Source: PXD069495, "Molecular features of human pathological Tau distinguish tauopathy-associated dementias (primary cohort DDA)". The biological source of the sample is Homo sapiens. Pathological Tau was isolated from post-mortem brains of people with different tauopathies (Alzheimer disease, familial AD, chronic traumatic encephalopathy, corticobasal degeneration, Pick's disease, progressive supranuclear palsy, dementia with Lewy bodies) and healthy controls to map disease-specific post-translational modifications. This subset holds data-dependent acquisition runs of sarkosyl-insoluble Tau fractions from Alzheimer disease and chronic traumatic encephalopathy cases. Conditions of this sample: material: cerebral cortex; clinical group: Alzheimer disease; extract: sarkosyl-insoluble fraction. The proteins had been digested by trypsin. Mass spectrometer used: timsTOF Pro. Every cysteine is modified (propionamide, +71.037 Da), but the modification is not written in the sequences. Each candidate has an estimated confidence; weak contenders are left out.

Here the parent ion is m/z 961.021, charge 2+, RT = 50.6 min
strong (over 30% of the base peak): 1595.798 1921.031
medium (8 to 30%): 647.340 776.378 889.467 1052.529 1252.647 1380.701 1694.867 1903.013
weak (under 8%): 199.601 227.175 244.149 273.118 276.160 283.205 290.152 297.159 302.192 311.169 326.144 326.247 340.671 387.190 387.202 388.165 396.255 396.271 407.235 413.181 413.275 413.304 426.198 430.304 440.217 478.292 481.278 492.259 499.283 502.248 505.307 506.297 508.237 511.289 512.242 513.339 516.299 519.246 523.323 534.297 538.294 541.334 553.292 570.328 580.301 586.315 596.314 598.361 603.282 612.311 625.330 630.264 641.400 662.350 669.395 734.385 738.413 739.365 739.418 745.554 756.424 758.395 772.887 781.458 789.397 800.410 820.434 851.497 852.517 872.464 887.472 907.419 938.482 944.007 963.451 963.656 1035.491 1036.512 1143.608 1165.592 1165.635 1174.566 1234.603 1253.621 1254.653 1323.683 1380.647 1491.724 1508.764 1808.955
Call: LLVSQGASIYIENKEEK
Probability: 99%
Alternative assignments: -
Modifications: none; Formula: C85H141N21O29; Theoretical neutral mass: 1920.0204 Da; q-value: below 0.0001; Protein's organism: Homo sapiens
Fragment assignments: {"276.16": "y2", "647.34": "y5", "776.38": "y6", "889.47": "y7", "1052.53": "y8", "1165.59": "y9", "1252.65": "y10", "1323.68": "y11", "662.35": "y11 2+", "1380.70": "y12", "1508.76": "y13", "1595.80": "y14", "1694.87": "y15", "227.18": "b2", "326.25": "b3", "413.28": "b4", "541.33": "b5", "598.36": "b6", "669.40": "b7", "756.42": "b8", "387.19": "y3-H2O", "388.17": "y3-NH3", "1035.49": "y8-NH3", "1491.72": "y13-NH3", "789.40": "y14-H2O 2+", "523.32": "b5-H2O", "738.41": "b8-H2O", "851.50": "b9-H2O", "513.34": "a5", "641.40": "a7", "1921.03": "p", "273.12": "internal-SQG"}